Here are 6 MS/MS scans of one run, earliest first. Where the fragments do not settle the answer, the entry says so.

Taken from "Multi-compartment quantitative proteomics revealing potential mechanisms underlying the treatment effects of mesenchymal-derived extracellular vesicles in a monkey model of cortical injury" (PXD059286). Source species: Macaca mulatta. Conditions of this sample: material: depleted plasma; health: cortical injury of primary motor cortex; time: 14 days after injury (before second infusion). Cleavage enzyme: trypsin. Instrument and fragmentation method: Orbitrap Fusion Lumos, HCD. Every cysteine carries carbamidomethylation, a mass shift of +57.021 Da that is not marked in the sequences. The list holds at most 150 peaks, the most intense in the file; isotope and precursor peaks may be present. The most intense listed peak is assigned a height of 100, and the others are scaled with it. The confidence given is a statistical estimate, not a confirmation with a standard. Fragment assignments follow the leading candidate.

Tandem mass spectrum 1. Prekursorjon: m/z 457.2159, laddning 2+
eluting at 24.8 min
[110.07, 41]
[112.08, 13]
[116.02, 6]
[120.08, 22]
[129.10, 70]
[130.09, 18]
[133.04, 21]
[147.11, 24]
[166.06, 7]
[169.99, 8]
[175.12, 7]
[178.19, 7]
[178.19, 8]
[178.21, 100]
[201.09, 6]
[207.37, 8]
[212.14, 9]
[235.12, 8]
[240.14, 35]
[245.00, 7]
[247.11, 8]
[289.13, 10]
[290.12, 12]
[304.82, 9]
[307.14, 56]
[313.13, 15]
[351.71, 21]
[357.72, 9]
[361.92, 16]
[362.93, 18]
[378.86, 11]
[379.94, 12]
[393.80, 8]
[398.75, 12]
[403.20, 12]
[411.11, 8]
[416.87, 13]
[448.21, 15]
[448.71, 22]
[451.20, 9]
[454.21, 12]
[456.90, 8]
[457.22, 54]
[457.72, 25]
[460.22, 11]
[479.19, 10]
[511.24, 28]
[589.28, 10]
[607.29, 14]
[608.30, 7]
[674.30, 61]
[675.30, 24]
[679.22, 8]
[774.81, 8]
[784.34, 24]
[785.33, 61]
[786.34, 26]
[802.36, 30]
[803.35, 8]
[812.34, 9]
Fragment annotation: Imm-F = 120.08 | y1-H2O = 129.10 | y1-NH3 = 130.09 | Imm-C(cam) = 133.04 | y1 = 147.11 | a2 = 212.14 | b2 = 240.14 | y2-H2O = 289.13 | y2-NH3 = 290.12 | y2 = 307.14 | b3 = 403.20 | parent-H2O^2+ = 448.21 | y3 = 454.21 | parent^2+ = 457.22 | b4 = 460.22 | internal Q(-nh3)YGF = 479.19 | y4 = 511.24 | b5-H2O = 589.28 | b5 = 607.29 | b5 M+1 = 608.30 | y5 = 674.30 | y5 M+1 = 675.30 | y6 = 785.33 | y6 M+1 = 786.34
Best candidate: KQ(-nh3)YGFCK
Confidence: likely

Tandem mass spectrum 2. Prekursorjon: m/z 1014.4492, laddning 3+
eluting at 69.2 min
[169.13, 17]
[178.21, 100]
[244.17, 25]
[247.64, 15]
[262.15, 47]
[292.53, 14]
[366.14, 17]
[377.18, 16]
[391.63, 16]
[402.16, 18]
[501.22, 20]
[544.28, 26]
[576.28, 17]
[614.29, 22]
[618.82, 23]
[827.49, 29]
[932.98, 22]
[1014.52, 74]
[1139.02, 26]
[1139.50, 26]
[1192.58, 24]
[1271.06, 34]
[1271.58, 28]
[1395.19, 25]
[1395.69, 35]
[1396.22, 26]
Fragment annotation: y2 = 262.15 | y3 = 377.18 | b4 = 402.16 | b5 = 501.22 | y20^2+ = 1139.02 | y11 = 1192.58 | y22^2+ = 1271.06
Best candidate: SGEQVTYTCATNYKMDGPSTVTCIN(deam)SR
Confidence: possible

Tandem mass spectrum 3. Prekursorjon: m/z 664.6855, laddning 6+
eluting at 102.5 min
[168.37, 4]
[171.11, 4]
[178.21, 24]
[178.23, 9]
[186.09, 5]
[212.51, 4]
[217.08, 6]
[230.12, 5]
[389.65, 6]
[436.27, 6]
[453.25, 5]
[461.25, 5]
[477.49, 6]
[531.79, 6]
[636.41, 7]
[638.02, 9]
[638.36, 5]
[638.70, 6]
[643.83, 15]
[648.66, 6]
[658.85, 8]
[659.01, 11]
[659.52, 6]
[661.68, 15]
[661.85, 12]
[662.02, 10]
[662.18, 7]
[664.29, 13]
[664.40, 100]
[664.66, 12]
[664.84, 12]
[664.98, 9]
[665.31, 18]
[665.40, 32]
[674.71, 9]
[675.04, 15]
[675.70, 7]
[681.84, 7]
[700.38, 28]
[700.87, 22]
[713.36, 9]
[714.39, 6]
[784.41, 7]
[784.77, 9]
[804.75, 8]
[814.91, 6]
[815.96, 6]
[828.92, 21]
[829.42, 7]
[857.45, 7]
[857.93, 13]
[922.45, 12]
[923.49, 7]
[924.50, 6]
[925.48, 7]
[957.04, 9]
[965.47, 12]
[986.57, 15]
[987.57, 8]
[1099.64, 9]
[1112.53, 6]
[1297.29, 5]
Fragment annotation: internal GGA = 186.09 | y9^2+ = 436.27 | b8-H2O^2+ = 453.25 | y18^3+ = 638.02 | y18^3+ M+1 = 638.36 | y18^3+ M+2 = 638.70 | b11^2+ = 643.83 | parent-NH3^6+ = 661.68 | b12^2+ = 700.38 | b12^2+ M+1 = 700.87 | b6 = 713.36 | y20^3+ = 714.39 | b14^2+ = 828.92 | b14^2+ M+1 = 829.42 | b8 = 923.49 | b8 M+1 = 924.50 | y10 = 986.57 | y10 M+1 = 987.57 | y11 = 1099.64
Best candidate: SFVHLEPLPHELPCGQTQTVQAHYILN(deam)GGALQGLKK as its M+1 isotope
Confidence: likely

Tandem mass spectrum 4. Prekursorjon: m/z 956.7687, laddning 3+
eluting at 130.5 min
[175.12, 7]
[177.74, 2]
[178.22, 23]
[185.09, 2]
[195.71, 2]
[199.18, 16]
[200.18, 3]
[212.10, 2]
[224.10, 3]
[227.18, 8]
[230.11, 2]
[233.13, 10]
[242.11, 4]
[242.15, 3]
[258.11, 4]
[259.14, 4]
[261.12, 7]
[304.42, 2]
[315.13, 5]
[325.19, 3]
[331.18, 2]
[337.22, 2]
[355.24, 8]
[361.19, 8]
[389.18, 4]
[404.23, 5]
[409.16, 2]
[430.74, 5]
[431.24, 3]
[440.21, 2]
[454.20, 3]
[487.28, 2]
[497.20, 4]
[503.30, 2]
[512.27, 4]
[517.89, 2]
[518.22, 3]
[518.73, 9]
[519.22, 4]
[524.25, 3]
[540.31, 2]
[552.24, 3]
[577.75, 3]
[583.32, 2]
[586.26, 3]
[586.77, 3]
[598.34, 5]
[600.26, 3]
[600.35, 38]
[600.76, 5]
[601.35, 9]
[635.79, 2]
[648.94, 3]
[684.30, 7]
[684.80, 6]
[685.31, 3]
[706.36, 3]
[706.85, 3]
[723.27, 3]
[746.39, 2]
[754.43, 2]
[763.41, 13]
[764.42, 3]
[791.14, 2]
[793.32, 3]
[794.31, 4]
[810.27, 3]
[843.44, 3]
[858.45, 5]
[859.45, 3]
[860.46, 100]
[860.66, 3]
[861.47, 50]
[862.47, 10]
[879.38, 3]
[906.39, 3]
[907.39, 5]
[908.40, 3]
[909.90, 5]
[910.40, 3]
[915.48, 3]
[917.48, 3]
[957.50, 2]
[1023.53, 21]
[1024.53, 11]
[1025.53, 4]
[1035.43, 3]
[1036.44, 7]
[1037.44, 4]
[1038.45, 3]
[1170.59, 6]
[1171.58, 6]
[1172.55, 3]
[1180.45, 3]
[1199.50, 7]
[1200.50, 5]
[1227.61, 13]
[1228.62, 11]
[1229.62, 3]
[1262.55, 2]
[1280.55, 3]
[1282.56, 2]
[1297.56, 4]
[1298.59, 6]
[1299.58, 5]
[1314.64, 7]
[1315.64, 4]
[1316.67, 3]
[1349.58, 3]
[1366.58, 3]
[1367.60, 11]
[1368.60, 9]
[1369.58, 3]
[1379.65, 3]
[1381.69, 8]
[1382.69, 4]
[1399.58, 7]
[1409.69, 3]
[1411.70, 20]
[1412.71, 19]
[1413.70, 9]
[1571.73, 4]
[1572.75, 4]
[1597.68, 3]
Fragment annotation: y1 = 175.12 | internal PS = 185.09 | a2 = 199.18 | a2 M+1 = 200.18 | internal QT-H2O = 212.10 | internal PSG-H2O = 224.10 | b2 = 227.18 | internal QT = 230.11 | internal YP-CO = 233.13 | internal PSG = 242.11 | internal LQ = 242.15 | y2-NH3 = 259.14 | internal YP = 261.12 | internal PVQ = 325.19 | b3-H2O = 337.22 | b3 = 355.24 | internal PSGF = 389.18 | y3 = 404.23 | y7^2+ = 430.74 | y7^2+ M+1 = 431.24 | y4 = 503.30 | y8^2+ = 512.27 | internal PSGFY = 552.24 | y5-NH3 = 583.32 | y5 = 600.35 | y5 M+1 = 601.35 | y12^2+ = 706.36 | y12^2+ M+1 = 706.85 | y6-NH3 = 746.39 | y6 = 763.41 | y6 M+1 = 764.42 | b7 = 793.32 | y7-NH3 = 843.44 | y7 = 860.46 | y7 M+1 = 861.47 | y7 M+2 = 862.47 | b8 = 906.39 | y8 = 1023.53 | y8 M+1 = 1024.53 | y8 M+2 = 1025.53 | b9 = 1035.43 | y9 = 1170.59 | y10 = 1227.61 | y10 M+1 = 1228.62 | y10 M+2 = 1229.62 | b11-NH3 = 1280.55 | b11 = 1297.56 | y11 = 1314.64 | y11 M+1 = 1315.64 | y23-NH3^2+ = 1369.58 | y12 = 1411.70 | y12 M+1 = 1412.71 | y12 M+2 = 1413.70 | y13 = 1571.73
Best candidate: LLQEGQALEYVCPSGFYPYPVQTR, carrying an iron(III) ion in place of three protons (+52.911 Da) at an undetermined site
Confidence: probable

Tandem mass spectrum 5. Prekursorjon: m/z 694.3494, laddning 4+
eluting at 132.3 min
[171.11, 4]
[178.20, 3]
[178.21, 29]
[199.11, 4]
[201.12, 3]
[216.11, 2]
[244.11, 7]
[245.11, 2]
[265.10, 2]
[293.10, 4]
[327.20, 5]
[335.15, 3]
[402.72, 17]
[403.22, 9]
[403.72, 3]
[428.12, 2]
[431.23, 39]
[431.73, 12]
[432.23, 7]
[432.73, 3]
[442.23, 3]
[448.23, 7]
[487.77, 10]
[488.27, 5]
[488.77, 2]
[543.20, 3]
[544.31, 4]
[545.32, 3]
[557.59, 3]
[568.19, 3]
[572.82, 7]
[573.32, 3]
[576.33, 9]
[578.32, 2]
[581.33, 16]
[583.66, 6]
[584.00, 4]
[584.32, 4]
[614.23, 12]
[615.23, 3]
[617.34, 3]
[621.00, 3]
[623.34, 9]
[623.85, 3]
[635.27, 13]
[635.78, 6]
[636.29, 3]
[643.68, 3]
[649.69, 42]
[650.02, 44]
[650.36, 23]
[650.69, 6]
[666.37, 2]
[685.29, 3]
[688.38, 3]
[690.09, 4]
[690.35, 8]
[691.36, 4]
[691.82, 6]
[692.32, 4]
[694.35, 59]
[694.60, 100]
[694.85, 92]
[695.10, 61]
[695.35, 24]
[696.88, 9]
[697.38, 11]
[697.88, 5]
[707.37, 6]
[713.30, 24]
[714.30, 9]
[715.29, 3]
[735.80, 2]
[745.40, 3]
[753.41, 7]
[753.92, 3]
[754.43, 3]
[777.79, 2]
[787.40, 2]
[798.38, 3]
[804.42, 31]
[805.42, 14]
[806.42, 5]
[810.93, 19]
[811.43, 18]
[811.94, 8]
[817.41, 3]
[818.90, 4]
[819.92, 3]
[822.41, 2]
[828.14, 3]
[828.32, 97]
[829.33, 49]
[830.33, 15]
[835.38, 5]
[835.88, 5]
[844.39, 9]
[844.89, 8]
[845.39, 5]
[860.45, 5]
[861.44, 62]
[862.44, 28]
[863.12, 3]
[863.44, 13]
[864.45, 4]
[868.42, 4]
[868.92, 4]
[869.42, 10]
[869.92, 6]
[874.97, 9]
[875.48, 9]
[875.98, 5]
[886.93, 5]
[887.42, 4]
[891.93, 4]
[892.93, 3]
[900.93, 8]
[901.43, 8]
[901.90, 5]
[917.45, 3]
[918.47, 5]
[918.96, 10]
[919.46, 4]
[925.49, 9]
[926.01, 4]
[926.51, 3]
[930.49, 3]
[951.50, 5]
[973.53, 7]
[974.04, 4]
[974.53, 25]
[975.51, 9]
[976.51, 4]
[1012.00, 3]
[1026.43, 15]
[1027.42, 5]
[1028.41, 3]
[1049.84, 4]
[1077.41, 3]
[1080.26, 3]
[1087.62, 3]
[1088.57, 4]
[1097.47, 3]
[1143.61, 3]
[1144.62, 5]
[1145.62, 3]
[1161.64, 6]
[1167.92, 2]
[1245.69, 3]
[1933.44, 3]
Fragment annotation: internal AV = 171.11 | internal PT = 199.11 | y3-NH3^2+ = 216.11 | b2-H2O = 293.10 | internal PTK = 327.20 | y2 = 335.15 | y6^2+ = 402.72 | y6^2+ M+1 = 403.22 | y6^2+ M+2 = 403.72 | y7^2+ = 431.23 | y7^2+ M+1 = 431.73 | y7^2+ M+2 = 432.23 | y7^2+ M+3 = 432.73 | internal DPTK = 442.23 | y3 = 448.23 | y8^2+ = 487.77 | y8^2+ M+1 = 488.27 | y8^2+ M+2 = 488.77 | b4 = 543.20 | y9^2+ = 544.31 | y10^2+ = 572.82 | y4 = 576.33 | y15^3+ = 583.66 | y15^3+ M+1 = 584.00 | b5 = 614.23 | y16^3+ = 617.34 | y11^2+ = 623.34 | b11^2+ = 635.27 | b11^2+ M+1 = 635.78 | b11^2+ M+2 = 636.29 | y17^3+ = 649.69 | y17^3+ M+1 = 650.02 | y17^3+ M+2 = 650.36 | y17^3+ M+3 = 650.69 | parent-NH3^4+ = 690.09 | y5-NH3 = 690.35 | b12^2+ = 691.82 | b12^2+ M+1 = 692.32 | parent^4+ = 694.35 | parent^4+ M+1 = 694.60 | parent^4+ M+2 = 694.85 | parent^4+ M+3 = 695.10 | y12^2+ = 696.88 | y12^2+ M+1 = 697.38 | y12^2+ M+2 = 697.88 | y5 = 707.37 | b6 = 713.30 | b6 M+1 = 714.30 | y13^2+ = 753.41 | y13^2+ M+1 = 753.92 | y6-NH3 = 787.40 | y6 = 804.42 | y6 M+1 = 805.42 | y6 M+2 = 806.42 | y14^2+ = 810.93 | y14^2+ M+1 = 811.43 | y14^2+ M+2 = 811.94 | b7 = 828.32 | b7 M+1 = 829.33 | b7 M+2 = 830.33 | b15-H2O^2+ = 835.38 | b15-H2O^2+ M+1 = 835.88 | b15^2+ = 844.39 | b15^2+ M+1 = 844.89 | b15^2+ M+2 = 845.39 | y7 = 861.44 | y7 M+1 = 862.44 | y7 M+2 = 863.44 | y7 M+3 = 864.45 | y15^2+ = 874.97 | y15^2+ M+1 = 875.48 | y15^2+ M+2 = 875.98 | b16-H2O^2+ = 891.93 | b16^2+ = 900.93 | b16^2+ M+1 = 901.43 | y8 = 974.53 | b9 = 1026.43 | b9 M+1 = 1027.42 | y9 = 1087.62 | y10 = 1144.62 | y10 M+1 = 1145.62 | y11 = 1245.69
Best candidate: M(ox)YYS(-h2o)AVDPTKDIFTGLIGPMKICR
Confidence: possible
Alternative assignments: M(ox)YYSAVD(-h2o)PTKDIFTGLIGPMKICR [unlikely]
These differ only in where the modification sits.

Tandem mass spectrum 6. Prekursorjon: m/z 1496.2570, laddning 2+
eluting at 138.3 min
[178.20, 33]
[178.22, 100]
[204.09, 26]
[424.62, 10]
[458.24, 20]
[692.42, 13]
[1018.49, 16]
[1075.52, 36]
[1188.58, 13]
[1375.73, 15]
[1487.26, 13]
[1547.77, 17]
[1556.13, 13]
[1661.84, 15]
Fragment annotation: y4 = 458.24 | y10 = 1018.49 | y11 = 1075.52 | y12 = 1188.58 | parent-NH3^2+ = 1487.26 | y16 = 1547.77
Best candidate: QAGAAGSLLNFGSGVLSSGQLGPPGPPDAPDR as its M+1 isotope
Confidence: possible